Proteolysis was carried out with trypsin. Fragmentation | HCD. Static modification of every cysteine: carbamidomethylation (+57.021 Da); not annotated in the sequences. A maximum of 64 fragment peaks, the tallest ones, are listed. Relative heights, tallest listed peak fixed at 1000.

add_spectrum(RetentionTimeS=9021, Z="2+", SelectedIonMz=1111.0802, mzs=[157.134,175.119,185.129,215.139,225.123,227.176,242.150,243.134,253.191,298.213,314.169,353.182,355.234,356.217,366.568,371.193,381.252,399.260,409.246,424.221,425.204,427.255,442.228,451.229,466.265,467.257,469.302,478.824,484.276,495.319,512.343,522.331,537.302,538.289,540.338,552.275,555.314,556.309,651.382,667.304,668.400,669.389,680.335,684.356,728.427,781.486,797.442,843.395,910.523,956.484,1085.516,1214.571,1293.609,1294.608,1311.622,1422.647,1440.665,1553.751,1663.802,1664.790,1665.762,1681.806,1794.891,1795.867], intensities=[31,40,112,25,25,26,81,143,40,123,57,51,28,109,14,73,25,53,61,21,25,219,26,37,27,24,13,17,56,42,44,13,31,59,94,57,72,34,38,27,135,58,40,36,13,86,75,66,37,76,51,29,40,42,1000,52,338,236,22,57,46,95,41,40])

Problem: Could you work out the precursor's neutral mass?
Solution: (m/z − 1.00728) × 2 = 2220.146 Da.

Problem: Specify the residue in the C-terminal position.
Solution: Arginine (R).

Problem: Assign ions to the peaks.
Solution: y1 +R (175.119); y3 +FQ(+0.98) (451.229); y4 +T (552.275); y5 +Q (680.335); y6 +Y (843.395); y7 +L (956.484); y8 +E (1085.516); y9 +E (1214.571); y10 +P (1311.622); y11 +E (1440.665); y12 +L (1553.751); y13 +Q (1681.806); y14 +L (1794.891); b2 +AL (185.129); b3 +L (298.213); b4 +E (427.255); b5 +L (540.338); b6 +Q (668.400); b7 +L (781.486); b8 +E (910.523); y10-H2O (1293.609); y10-NH3 (1294.608); y11-H2O (1422.647); y13-H2O (1663.802); y13-NH3 (1664.790); b4-H2O (409.246); b5-H2O (522.331); a2 (157.134); a4 (399.260); a5 (512.343); int LE-CO (215.139); int LE-H2O (225.123); int LL (227.176); int LQ (242.150); int LE (243.134); int ELQ-H2O (353.182); int LQL (355.234); int LLE (356.217); int ELQ (371.193); int LLEL (469.302); int LELQ (484.276)

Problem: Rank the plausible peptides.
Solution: {"ALLELQLEPEELYQTFQ(+0.98)R": "99%"}

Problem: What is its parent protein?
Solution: Elongation factor 2 (EEF2, P13639), residues 163 to 180.